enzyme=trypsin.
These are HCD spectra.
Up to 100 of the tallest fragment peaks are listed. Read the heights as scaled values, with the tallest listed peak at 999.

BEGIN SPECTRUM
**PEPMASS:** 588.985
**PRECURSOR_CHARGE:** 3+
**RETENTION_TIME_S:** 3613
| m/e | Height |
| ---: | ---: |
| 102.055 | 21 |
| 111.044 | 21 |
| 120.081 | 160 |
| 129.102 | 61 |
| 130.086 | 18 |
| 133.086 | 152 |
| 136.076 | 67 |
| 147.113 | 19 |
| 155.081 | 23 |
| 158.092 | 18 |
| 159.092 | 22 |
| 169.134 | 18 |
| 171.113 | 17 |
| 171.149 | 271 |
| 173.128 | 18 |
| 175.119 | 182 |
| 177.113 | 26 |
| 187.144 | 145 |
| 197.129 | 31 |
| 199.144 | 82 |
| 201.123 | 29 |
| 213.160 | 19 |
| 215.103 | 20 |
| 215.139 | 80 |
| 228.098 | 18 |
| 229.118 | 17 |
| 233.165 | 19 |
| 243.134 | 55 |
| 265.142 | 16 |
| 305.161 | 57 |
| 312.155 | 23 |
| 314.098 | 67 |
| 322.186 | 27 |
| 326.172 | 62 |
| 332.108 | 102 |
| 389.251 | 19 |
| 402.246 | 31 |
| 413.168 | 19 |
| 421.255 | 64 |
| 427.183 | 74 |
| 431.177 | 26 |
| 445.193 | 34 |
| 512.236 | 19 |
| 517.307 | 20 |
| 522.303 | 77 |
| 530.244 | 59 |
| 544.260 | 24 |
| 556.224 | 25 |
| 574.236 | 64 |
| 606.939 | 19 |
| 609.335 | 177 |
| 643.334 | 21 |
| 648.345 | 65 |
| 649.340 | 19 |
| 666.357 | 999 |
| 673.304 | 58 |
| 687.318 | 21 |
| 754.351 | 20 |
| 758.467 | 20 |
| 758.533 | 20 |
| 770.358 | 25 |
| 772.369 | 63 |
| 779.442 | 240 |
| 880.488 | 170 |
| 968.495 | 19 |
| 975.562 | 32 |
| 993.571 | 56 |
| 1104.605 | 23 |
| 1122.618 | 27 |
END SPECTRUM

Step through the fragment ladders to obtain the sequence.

Neutral precursor mass: 1763.933 Da, from m/z 588.985 at charge 3+.

With water plus a proton (19.018) as the starting point, the y ladder from the C-terminus reads:
y1 175.119: +156.101 = R
y2 322.186: +147.067 = F
y3 421.255: +99.069 = V
y4 522.303: +101.048 = T
y5 609.335: +87.032 = S
y6 666.357: +57.022 = G
y7 779.442: +113.085 = L/I
y8 880.488: +101.046 = T
y9 993.571: +113.083 = L/I
y10 1122.618: +129.047 = E
Whole peptide (MH+) minus the last y ion: 642.32 = a gap of unknown composition

b ions: N-terminus first, starting mass one proton (1.007):
b2 199.144: +198.137 = a mass that would fit V + V
b? 530.244: +331.100 = a gap of unknown composition
b? 643.334: +113.090 = L/I
b? 772.369: +129.035 = E

Result: (198.137 Da)(331.100 Da)LELTLGSTVFR, incomplete where a mass is shown. Any L could be I.

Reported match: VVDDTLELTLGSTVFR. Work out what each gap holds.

VV weighs 198.137, for the gap of 198.137.
DDT weighs 331.102, for the gap of 331.100.
The peptide's calculated mass is 1763.931 Da.

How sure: 0.99
Assignments: 102.06 immonium E | 120.08 immonium F | 158.09 y1-NH3 | 171.11 internal-LG | 171.15 a2 | 173.13 internal-TV-CO | 175.12 y1 | 187.14 internal-TL-CO | 197.13 internal-TL-H2O | 199.14 b2 | 201.12 internal-TV | 215.10 internal-VD | 215.14 internal-TL | 243.13 internal-LE | 305.16 y2-NH3 | 314.10 internal-DDT-H2O | 322.19 y2 | 332.11 internal-DDT | 421.26 y3 | 431.18 internal-VDDT | 445.19 internal-DDTL | 512.24 b5-H2O | 522.30 y4 | 530.24 b5 | 609.34 y5 | 643.33 b6 | 648.35 y6-H2O | 666.36 y6 | 772.37 b7 | 779.44 y7 | 880.49 y8 | 968.50 b9-H2O | 975.56 y9-H2O | 993.57 y9 | 1104.61 y10-H2O | 1122.62 y10